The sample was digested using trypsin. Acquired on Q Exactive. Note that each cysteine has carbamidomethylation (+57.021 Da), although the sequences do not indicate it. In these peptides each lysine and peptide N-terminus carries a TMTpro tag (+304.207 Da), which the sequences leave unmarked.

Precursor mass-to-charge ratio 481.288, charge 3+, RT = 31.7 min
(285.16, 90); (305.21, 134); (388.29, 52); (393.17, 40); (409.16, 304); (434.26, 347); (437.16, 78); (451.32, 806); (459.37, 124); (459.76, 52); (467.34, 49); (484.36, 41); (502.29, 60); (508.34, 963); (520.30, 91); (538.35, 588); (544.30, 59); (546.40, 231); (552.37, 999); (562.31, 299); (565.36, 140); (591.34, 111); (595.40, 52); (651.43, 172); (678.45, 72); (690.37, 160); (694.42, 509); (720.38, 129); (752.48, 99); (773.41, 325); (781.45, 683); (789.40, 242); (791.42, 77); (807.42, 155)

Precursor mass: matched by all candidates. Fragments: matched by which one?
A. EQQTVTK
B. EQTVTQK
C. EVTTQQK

Answer: A
Per candidate, the matched b and y ions number 8 for A, 3 for B and 2 for C.

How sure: 99%
Fragment annotation:
* 305.21 = whole tag
* 434.26 = b1
* 451.32 = y1
* 544.30 = b2-H2O
* 552.37 = y2
* 562.31 = b2
* 651.43 = y3
* 690.37 = b3
* 752.48 = y4
* 773.41 = b4-H2O
* 791.42 = b4